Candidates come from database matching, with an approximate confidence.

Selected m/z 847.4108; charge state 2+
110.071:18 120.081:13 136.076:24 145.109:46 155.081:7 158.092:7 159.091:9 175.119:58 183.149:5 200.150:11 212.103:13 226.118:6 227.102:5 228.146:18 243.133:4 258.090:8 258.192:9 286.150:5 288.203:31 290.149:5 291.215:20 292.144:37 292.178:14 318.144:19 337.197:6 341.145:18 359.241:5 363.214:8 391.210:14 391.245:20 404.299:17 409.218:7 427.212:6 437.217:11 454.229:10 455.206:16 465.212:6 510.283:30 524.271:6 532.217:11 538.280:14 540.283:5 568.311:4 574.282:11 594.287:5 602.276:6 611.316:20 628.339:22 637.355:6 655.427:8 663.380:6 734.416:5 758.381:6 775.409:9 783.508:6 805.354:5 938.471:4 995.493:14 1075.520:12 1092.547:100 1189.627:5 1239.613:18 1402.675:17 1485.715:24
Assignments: immonium F at 120.081 | immonium Y at 136.076 | cleaved tag at 145.109 | int(PG) at 155.081 | y1-NH3 at 158.092 | y1 at 175.119 | int(PN) at 212.103 | int(EL) at 243.133 | y2 at 288.203 | b1 at 292.144 | int(PGY) at 318.144 | int(PNE) at 341.145 | b2-CH4SO at 391.210 | a2 at 427.212 | int(PNEL) at 454.229 | b2 at 455.206 | int(YFPG) at 465.212 | b3-CH4SO at 538.280 | a3 at 574.282 | b3 at 602.276 | y5-NH3 at 611.316 | y5 at 628.339 | y6-NH3 at 758.381 | y6 at 775.409 | y7 at 938.471 | y8 at 995.493 | y9-NH3 at 1075.520 | y9 at 1092.547 | y10 at 1239.613 | y11 at 1402.675
Match: (itraq4)-M(ox)YFPGYFPNELR
Posterior probability: 99%
Alternatives: -
Molecular formula: C78[13C]3H112N17[15N]O20S
Explained intensity: 64%
Source protein: Izumo sperm-egg fusion protein 4 (Izumo4, D3Z690)
Protein positions: 105-116
Organism: Mus musculus
Precursor neutral mass: 1692.807 Da
Order not shown by the fragments: P8-E10

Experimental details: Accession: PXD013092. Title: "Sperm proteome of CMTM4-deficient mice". This sample is of Mus musculus origin. Sample conditions: material: sperm; itraq mix: Cmtm4 knockout and wild type. Peptides were produced with trypsin as the protease. Analysis was carried out on Q Exactive.